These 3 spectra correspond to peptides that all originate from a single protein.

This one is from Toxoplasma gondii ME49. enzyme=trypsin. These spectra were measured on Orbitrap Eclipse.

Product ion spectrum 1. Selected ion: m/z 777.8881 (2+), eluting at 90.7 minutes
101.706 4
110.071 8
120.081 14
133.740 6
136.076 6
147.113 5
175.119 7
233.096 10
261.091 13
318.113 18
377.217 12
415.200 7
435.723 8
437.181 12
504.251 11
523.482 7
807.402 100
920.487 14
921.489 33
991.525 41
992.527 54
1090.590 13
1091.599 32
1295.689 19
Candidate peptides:
* MEGFVAIPFADTTR, probability 0.99
Fragment assignments: 807.402 is y(7); 991.525 is y(9); 318.113 is b(3); 120.081 is imm(F); 920.487 is y(8); 1090.590 is y(10); 261.091 is b(2); 377.217 is y(3); 233.096 is a(2); 175.119 is y(1)

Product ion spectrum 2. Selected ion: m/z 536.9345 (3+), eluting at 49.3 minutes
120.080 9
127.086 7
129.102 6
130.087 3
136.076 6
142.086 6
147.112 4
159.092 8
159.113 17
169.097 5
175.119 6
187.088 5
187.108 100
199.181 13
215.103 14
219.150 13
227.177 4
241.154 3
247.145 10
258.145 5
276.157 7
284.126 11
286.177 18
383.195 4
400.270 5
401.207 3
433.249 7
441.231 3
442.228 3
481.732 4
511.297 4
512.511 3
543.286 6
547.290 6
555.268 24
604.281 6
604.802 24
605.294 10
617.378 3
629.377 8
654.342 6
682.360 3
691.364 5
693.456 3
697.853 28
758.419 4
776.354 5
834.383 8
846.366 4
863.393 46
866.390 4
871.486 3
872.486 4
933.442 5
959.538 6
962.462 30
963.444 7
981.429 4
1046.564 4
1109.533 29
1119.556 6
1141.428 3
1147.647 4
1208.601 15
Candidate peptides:
* DVSVVFVSNDRDEK, probability 0.99
Fragment assignments: 187.108 is a(2); 863.393 is y(7); 962.462 is y(8); 1109.533 is y(9); 697.853 is y(12) 2+; 604.802 is y(10) 2+; 555.268 is y(9) 2+; 286.177 is internal VSV; 1208.601 is y(10); 215.103 is b(2); 219.150 is internal VF-CO; 284.126 is b(3)-H2O; 247.145 is internal VF; 120.080 is imm(F); 276.157 is y(2); 433.249 is internal SVVF; 654.342 is y(11) 2+; 547.290 is y(4); 129.102 is y(1)-H2O; 258.145 is y(2)-H2O; 187.088 is y(3)-H2O 2+; 776.354 is y(6); 383.195 is b(4)-H2O; 147.112 is y(1); 846.366 is y(7)-NH3; 481.732 is y(8) 2+; 401.207 is b(4); 130.087 is y(1)-NH3

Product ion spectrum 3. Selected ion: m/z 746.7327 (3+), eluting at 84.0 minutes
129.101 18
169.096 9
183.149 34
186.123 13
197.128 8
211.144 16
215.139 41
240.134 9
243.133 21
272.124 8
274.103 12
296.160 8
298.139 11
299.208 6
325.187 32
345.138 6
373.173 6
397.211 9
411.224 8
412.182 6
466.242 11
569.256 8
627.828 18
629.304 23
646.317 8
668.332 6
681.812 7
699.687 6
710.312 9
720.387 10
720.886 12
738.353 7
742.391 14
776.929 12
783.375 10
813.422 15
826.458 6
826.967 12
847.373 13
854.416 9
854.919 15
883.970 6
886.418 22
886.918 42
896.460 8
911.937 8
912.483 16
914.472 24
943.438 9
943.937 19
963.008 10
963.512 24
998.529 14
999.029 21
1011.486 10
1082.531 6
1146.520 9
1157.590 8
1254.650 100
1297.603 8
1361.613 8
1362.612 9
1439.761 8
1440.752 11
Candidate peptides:
* ELATGDVLGKPGSVTALYFSGR, probability 0.99
Fragment assignments: 1254.650 is y(12); 215.139 is a(2); 914.472 is y(8); 629.304 is y(5); 999.029 is y(20) 2+ isotope; 243.133 is b(2); 627.828 is y(12) 2+; 912.483 is y(18) 2+; 813.422 is y(7); 742.391 is y(6); 998.529 is y(20) 2+; 186.123 is internal GK; 776.929 is y(15) 2+; 274.103 is internal TGD; 826.967 is y(16) 2+ isotope; 720.886 is y(14) 2+ isotope; 1440.752 is y(14) isotope; 466.242 is y(4); 720.387 is y(14) 2+; 963.008 is y(19) 2+; 397.211 is b(4)-H2O; 1439.761 is y(14); 896.460 is y(8)-H2O; 1157.590 is y(11); 296.160 is b(3)-H2O; 272.124 is internal GDV; 569.256 is b(6)-H2O; 299.208 is internal LGK; 826.458 is y(16) 2+; 345.138 is internal ATGD; 373.173 is internal TGDV; 883.970 is y(17) 2+; 668.332 is b(7)-H2O
Apparently also in the isolation window: AAPINPAELSQADIHAMWM[Oxidation]R (3+, m/z 746.70): 240.134 is b(3); 710.312 is y(5); 847.373 is y(6); 1146.520 is y(9); 1361.613 is y(11)

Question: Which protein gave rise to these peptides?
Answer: Apicoplast-associated thioredoxin family protein Atrx1 (TGME49_312110, S8EUK3).

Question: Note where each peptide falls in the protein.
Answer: ELATGDVLGKPGSVTALYFSGR (373-394), DVSVVFVSNDRDEK (568-581), MEGFVAIPFADTTR (590-603).

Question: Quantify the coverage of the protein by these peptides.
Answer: 50 of the 790 residues, or 6%.